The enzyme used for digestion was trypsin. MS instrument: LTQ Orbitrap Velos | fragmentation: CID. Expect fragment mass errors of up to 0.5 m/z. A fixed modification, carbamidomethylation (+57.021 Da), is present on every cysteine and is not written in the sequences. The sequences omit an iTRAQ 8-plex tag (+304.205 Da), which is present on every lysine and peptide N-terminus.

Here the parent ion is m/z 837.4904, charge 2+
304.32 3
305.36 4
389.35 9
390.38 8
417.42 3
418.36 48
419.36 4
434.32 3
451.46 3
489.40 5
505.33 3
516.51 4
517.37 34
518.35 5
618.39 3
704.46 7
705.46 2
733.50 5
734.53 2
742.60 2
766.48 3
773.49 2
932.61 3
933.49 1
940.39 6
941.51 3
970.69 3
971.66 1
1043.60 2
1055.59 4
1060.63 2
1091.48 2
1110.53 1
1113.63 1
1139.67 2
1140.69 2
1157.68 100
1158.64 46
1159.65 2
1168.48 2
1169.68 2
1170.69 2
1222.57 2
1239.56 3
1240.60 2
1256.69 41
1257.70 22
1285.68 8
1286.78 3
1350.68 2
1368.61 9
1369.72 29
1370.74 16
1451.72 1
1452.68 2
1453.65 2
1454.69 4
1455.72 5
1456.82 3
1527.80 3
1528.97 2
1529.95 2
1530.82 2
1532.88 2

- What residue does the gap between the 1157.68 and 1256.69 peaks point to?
  The distance between the peaks is 99.01, which fits the residue mass of valine (V), 99.07.

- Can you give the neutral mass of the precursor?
  The expression (m/z − 1.00728) × 2 evaluates to 1672.966 Da.

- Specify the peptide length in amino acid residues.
  Length: 12 residues.

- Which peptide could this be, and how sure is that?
  IVPQVETVDTLR
Posterior probability: 0.99

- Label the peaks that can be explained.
  389.35 y3; 417.42 y7++; 418.36 b1; 419.36 b1 13C; 489.40 a2; 517.37 b2; 518.35 b2 13C; 704.46 y6; 705.46 y6 13C; 932.61 y8; 933.49 y8 13C; 970.69 b6; 971.66 b6 13C; 1139.67 y10-H2O; 1140.69 y10-NH3; 1157.68 y10; 1158.64 y10 13C; 1256.69 y11; 1257.70 y11 13C; 1285.68 b9; 1286.78 b9 13C; 1369.72 b10-NH3; 1370.74 b10-NH3 13C